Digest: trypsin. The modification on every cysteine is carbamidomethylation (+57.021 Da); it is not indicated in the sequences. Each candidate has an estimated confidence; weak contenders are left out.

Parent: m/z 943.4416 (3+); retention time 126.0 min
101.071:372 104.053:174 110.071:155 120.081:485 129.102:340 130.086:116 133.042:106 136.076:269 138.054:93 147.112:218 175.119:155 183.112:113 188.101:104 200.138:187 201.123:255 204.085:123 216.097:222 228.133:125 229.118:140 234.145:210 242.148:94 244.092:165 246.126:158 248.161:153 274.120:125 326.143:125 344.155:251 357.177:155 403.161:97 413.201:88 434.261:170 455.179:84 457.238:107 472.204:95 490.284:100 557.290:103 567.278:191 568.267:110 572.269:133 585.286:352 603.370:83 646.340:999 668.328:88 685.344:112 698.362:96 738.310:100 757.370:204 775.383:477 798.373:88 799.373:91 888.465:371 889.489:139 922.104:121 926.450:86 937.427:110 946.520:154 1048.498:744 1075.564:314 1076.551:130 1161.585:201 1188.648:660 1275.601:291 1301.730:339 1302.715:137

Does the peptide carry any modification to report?
None to report.

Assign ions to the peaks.
147.112 [y1], 234.145 [y2], 434.261 [y4], 646.340 [y6], 775.383 [y7], 888.465 [y8], 1048.498 [y9], 1161.585 [y10], 216.097 [b2], 344.155 [b3], 457.238 [b4], 572.269 [b5], 685.344 [b6], 1275.601 [b11], 129.102 [y1-H2O], 130.086 [y1-NH3], 757.370 [y7-H2O], 326.143 [b3-H2O], 668.328 [b6-NH3], 798.373 [b7-H2O], 799.373 [b7-NH3], 188.101 [a2], 937.427 [precursor-H2O+++], 183.112 [internal TV-H2O], 200.138 [internal NI-CO], 201.123 [internal TV], 228.133 [internal NI], 229.118 [internal LD], 242.148 [internal QL], 246.126 [internal IC-CO], 274.120 [internal IC], 357.177 [internal QLD], 413.201 [internal PDTV], 101.071 [Imm-Q], 104.053 [Imm-M], 120.081 [Imm-F], 133.042 [Imm-C(cam)]

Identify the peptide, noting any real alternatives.
NTQLDLMSKEDFMNICIEPDTVSK
Certainty: 99%